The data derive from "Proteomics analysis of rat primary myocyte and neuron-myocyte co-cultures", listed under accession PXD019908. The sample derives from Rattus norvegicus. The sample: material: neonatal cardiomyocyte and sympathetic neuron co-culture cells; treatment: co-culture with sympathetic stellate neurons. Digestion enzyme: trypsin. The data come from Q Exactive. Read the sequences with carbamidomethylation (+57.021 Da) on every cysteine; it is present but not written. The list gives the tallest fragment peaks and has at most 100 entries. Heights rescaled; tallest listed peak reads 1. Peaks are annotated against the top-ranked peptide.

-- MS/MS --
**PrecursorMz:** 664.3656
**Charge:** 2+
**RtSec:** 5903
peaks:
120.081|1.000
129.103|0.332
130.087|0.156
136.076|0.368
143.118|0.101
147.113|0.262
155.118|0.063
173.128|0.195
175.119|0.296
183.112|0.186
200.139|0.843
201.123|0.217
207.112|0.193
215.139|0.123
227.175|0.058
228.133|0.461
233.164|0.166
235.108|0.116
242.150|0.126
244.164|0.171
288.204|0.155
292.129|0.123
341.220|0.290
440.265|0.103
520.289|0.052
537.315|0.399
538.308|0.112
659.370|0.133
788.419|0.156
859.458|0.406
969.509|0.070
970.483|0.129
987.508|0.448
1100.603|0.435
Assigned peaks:
175.119 → y1 +R
288.204 → y2 +L
659.370 → y5 +LEE
788.419 → y6 +E
859.458 → y7 +A
987.508 → y8 +Q
1100.603 → y9 +L
228.133 → b2 +NL
341.220 → b3 +L
969.509 → y8-18
970.483 → y8-17
200.139 → a2
227.175 → int. LL
242.150 → int. LQ
Shortlist:
1) NLLQAELEELR - 0.50
2) NLLQAEIEELR - 0.50
These differ only by I and L, which have the same mass.
Neutral mass: 1326.717 Da